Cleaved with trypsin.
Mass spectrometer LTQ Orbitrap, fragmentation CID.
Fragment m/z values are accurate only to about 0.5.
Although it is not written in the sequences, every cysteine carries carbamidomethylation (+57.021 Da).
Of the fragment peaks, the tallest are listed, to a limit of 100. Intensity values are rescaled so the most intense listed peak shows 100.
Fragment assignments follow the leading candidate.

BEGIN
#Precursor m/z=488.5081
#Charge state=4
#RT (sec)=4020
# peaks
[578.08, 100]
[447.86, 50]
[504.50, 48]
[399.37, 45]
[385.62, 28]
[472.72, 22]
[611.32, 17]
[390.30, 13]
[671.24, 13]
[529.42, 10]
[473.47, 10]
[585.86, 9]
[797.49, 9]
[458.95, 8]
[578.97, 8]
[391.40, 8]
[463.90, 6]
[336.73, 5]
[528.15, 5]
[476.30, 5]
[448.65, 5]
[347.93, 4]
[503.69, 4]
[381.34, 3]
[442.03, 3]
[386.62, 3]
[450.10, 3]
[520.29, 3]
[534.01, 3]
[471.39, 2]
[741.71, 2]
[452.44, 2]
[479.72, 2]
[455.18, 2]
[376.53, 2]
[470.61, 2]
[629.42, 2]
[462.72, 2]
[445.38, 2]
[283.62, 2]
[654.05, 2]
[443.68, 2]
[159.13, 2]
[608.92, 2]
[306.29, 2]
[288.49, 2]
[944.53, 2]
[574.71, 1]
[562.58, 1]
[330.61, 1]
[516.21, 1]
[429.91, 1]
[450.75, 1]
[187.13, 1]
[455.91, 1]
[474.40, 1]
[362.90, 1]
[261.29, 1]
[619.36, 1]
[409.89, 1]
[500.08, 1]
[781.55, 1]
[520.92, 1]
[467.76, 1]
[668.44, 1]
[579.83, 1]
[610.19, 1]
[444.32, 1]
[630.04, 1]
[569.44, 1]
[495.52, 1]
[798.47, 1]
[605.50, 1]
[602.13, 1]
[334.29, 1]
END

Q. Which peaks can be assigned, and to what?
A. 347.93 y6²⁺, 504.50 y9²⁺ +LLS, 336.73 y9³⁺, 578.08 y10²⁺ +F, 385.62 y10³⁺, 671.24 y11²⁺ +W, 611.32 b6, 797.49 b7 +W, 399.37 b7²⁺, 472.72 b8²⁺ +F, 529.42 b9²⁺ +L, 585.86 b10²⁺ +L, 629.42 b11²⁺ +S, 452.44 y4-H2O, 390.30 b7-H2O²⁺, 520.29 b9-H2O²⁺, 447.86 y8²⁺ or y11³⁺, 798.47 b7 isotope

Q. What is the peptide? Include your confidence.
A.
1) GHATDEWFLLSSHIPLK	99%

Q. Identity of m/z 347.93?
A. At m/z 347.93 the ion is y6²⁺, which denotes the last 6 residues (SHIPLK), charge 2+.

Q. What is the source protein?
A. Ras GTPase-activating protein 1 (Rasa1, E9PYG6), residues 674 to 690.

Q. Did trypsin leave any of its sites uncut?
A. No.